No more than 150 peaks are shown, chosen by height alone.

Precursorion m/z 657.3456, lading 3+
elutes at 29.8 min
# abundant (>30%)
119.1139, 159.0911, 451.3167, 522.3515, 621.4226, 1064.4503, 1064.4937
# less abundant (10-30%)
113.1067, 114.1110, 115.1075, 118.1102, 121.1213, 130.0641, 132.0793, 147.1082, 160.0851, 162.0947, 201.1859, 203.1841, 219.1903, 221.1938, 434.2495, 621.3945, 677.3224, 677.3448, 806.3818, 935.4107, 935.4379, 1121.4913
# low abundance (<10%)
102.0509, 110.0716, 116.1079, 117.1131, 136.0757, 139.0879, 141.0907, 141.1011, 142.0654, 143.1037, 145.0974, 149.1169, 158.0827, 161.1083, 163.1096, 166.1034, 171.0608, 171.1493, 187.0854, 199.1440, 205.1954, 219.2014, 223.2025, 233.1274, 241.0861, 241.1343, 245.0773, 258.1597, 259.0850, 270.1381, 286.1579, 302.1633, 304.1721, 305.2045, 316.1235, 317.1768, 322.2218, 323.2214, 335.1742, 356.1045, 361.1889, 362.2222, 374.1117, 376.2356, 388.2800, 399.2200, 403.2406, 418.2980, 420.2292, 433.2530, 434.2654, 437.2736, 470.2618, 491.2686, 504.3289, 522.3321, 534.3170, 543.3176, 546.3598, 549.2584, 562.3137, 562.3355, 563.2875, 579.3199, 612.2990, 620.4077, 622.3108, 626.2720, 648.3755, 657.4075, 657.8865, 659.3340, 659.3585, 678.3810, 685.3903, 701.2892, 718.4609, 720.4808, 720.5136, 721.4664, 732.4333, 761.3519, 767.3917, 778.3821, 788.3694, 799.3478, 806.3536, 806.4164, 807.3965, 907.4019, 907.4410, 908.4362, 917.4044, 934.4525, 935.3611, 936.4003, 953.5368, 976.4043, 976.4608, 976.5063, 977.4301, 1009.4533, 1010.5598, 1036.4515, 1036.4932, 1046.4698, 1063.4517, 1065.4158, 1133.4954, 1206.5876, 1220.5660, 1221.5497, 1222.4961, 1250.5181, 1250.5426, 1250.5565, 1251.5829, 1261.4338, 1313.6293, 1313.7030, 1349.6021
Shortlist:
#1 [iTRAQ8plex]-EGADEEEWVVAK[iTRAQ8plex] (confident)
PTMs: an iTRAQ 8-plex tag on the N-terminus and an iTRAQ 8-plex tag on K12
Elemental formula: C73[13C]14H136N20[15N]2O29
Intensity explained: 50%
Bond coverage: 11 of 11
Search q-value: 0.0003
Neutral mass: 1969.015 Da
Order not fixed by the main ion series: none
Fragment matches: 113.1067 -> tag reporter, 114.1110 -> tag reporter, 115.1075 -> tag reporter, 116.1079 -> tag reporter, 117.1131 -> tag reporter, 118.1102 -> tag reporter, 119.1139 -> tag reporter, 121.1213 -> tag reporter, 159.0911 -> Imm-W, 171.1493 -> internal VV-28, 199.1440 -> internal VV, 245.0773 -> internal DE, 434.2495 -> b(1), 451.3167 -> y(1), 491.2686 -> b(2), 522.3515 -> y(2), 534.3170 -> a(3), 562.3137 -> b(3), 621.4226 -> y(3), 659.3340 -> b(4)-18, 677.3448 -> b(4), 720.4808 -> y(4), 778.3821 -> a(5), 788.3694 -> b(5)-18, 806.3818 -> b(5), 917.4044 -> b(6)-18, 935.4379 -> b(6), 1046.4698 -> b(7)-18, 1064.4503 -> b(7), 1250.5426 -> b(8), 1349.6021 -> b(9)

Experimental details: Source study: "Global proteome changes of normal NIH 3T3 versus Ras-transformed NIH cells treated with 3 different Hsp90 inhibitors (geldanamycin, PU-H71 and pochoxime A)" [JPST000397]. The sample derives from Mus musculus. Sample details: material: cultured fibroblast cells; time: 24 h treatment; medium: DMEM with 10% fetal bovine serum; mixed in run: normal NIH-3T3 and Ras-transformed NIH-3T3 cells treated with vehicle (DMSO), geldanamycin, PU-H71 or pochoxime A. The peptides come from proteins digested with trypsin. These spectra were measured on TripleTOF 5600.